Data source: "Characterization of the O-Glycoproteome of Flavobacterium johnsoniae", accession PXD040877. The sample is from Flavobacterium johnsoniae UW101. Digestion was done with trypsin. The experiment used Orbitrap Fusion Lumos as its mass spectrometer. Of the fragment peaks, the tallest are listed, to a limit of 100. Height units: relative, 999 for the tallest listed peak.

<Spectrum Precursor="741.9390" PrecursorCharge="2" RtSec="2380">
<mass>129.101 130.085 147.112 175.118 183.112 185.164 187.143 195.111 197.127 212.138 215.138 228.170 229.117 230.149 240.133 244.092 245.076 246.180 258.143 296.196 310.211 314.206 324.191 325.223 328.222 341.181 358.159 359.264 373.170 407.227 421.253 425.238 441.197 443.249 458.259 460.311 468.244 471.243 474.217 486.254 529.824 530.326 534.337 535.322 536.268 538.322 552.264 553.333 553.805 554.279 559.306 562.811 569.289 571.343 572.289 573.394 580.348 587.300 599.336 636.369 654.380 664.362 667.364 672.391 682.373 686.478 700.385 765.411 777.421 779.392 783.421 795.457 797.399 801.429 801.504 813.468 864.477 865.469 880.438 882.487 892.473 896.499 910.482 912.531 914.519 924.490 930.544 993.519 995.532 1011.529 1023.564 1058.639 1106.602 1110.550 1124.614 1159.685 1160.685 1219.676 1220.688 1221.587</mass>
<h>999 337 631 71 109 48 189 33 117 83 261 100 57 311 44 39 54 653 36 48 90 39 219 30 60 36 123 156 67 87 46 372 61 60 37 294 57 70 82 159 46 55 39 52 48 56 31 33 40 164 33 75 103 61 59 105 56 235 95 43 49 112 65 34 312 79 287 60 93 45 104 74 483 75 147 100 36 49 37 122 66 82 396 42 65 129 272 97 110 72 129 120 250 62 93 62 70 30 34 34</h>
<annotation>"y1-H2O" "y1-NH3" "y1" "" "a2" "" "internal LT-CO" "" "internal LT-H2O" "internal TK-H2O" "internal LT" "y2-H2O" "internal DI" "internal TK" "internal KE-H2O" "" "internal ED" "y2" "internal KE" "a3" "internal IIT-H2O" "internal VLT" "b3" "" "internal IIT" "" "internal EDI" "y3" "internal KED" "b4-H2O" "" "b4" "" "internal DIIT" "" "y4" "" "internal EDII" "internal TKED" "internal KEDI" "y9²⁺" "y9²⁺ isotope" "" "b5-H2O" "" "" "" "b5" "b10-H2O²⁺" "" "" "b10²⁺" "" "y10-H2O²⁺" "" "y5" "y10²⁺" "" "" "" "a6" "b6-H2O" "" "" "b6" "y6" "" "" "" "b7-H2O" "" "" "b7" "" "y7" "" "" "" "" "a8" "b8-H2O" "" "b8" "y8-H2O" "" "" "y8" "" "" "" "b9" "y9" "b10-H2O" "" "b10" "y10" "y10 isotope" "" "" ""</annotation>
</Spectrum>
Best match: [Gln->pyro-Glu]-QVLTKEDIITIVK
Assignment confidence: 0.99
Calculated monoisotopic mass: 1481.8705 Da; Precursor error: -4.8 ppm; Share of listed intensity explained: 75%; Bond coverage: 10 of 12; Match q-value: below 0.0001; Protein's organism: Flavobacterium johnsoniae; Neutral mass: 1481.863 Da; Stretches of unproven order: Q1-L3